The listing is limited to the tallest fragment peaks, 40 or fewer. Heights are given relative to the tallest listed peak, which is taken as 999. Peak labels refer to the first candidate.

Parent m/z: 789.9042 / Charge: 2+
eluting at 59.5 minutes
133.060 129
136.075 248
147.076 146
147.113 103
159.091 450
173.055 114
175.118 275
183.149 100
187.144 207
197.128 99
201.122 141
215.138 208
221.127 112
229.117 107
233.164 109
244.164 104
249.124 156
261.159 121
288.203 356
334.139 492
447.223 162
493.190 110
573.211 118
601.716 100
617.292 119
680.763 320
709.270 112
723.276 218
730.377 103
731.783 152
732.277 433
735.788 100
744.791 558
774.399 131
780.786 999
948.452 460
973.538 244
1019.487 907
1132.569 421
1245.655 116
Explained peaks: [(1019.487, "y9"), (334.139, "b3"), (948.452, "y8"), (159.091, "imm W"), (1132.569, "y10"), (288.203, "y2"), (175.118, "y1"), (447.223, "b4"), (1245.655, "y11")]
Proposed sequence: ADFLIASSWANDIR - 90%
Elemental formula: C71H107N19O22
Precursor mass error: +6.4 ppm
Share of listed intensity explained: 38%
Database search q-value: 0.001
Measured neutral mass: 1577.794 Da

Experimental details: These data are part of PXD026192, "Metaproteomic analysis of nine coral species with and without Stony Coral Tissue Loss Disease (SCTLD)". Sample conditions: organism: Dichocoenia stokesii; material: coral nubbin (tissue with skeleton). The protein sample was treated with trypsin for digestion. The instrument used was Orbitrap Fusion Lumos.